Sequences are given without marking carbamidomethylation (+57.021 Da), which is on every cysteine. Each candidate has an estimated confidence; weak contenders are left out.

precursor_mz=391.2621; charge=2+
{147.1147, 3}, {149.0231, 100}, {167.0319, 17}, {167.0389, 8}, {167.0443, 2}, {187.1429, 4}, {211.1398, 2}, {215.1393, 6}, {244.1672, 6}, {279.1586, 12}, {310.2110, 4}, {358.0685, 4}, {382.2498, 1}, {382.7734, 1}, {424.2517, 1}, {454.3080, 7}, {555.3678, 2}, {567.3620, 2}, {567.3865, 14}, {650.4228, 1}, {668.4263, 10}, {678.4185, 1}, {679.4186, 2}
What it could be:
1) LTLPLPK [0.50]
2) LTIPIPK [0.50]
The sequence fits with Ile and with Leu.
Precursor neutral mass: 780.510 Da
Assigned peaks under the best match: 147.11 y(1); 187.14 a(2); 215.14 b(2); 244.17 y(2); 310.21 b(3)-H2O; 454.31 y(4); 567.39 y(5); 650.42 y(6)-H2O; 668.43 y(6)

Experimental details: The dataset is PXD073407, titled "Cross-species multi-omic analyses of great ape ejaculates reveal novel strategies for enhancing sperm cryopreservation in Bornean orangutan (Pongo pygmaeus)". The study covers Pan troglodytes and Pongo pygmaeus. Recorded for this sample: material: sperm cells. Enzymatic digestion was performed using trypsin. Acquired on Orbitrap Fusion.